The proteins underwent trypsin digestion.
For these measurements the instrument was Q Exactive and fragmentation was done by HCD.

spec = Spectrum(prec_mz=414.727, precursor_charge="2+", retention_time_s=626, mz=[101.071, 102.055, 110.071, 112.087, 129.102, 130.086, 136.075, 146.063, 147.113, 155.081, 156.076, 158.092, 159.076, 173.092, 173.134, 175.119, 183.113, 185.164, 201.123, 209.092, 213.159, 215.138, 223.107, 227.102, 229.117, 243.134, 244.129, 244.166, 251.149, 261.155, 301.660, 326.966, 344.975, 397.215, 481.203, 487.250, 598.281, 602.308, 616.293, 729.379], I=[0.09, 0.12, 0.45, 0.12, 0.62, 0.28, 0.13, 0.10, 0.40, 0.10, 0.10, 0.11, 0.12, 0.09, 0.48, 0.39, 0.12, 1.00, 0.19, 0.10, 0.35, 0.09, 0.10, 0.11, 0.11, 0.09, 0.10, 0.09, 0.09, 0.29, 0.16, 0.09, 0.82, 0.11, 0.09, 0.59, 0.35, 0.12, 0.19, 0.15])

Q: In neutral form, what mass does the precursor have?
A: 827.439 Da [(m/z − 1.00728) × 2].

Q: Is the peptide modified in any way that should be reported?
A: The answer is no.

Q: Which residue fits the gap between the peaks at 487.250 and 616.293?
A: The spacing comes out at 129.043. That corresponds to glutamate (E), residue mass 129.043.

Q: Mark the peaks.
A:
immonium E: 102.055
y1-H2O: 129.102
y1-NH3: 130.086
y1: 147.113
a2: 185.164
internal-EP-H2O: 209.092
b2: 213.159
internal-LE-CO: 215.138
internal-EP: 227.102
internal-LE: 243.134
y4++: 244.129
y2: 261.155
y4: 487.250
y5-H2O: 598.281
y5: 616.293
y6: 729.379

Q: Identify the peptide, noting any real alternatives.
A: {"VLEPENK": 0.99}

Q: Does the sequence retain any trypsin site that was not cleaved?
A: No missed sites.

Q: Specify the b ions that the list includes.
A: b2.

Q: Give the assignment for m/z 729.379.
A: m/z 729.379 is y6: the last 6 residues (LEPENK), charge 1+.

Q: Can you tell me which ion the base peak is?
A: The ion at m/z 185.164 is a2, corresponding to the first 2 residues (VL), charge 1+, minus CO.